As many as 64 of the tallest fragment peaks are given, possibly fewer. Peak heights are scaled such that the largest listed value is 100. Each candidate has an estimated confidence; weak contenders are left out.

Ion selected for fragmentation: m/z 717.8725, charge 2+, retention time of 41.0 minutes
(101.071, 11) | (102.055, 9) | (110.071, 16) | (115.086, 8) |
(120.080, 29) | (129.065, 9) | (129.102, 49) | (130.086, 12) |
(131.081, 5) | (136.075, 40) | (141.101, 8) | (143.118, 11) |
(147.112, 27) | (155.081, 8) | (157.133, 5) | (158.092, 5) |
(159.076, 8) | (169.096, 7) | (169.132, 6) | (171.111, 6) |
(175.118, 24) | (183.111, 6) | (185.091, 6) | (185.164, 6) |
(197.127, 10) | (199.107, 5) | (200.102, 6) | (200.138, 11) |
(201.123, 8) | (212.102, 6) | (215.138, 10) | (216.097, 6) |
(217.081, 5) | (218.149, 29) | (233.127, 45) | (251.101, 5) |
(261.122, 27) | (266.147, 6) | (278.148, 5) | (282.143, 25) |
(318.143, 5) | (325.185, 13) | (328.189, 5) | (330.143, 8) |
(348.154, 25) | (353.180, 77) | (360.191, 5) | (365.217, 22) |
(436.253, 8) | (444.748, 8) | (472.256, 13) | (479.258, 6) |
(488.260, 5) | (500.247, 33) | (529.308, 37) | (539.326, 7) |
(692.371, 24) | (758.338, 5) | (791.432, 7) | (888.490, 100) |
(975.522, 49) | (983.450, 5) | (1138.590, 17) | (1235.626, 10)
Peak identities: 101.071 a2, 129.065 b2, 136.075 imm(Y), 158.092 y1-NH3, 175.118 y1, 200.102 b3, 330.143 internal PYS-H2O, 348.154 internal PYS, 360.191 internal PVY, 444.748 y8++, 479.258 y9-H2O++, 488.260 y9++, 529.308 y5, 692.371 y6, 791.432 y7, 888.490 y8, 975.522 y9, 1138.590 y10, 1235.626 y11
Match: AGAPYSPVYPTVGR
Confidence: 99%
Lower-ranked matches: n/a
Chemical formula: C66H99N17O19 | Calculated mass: 1433.7303 Da | Error: +0.1 ppm | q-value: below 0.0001 | Species: Phaeodactylum tricornutum | Residues the ladder does not order: A1-G2, P10-G13

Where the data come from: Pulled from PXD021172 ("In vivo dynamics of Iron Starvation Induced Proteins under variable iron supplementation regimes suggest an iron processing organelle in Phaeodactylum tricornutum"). The material is from Phaeodactylum tricornutum. Sample conditions: material: cells. The enzyme used for digestion was trypsin. Instrument for these spectra: Q Exactive Plus.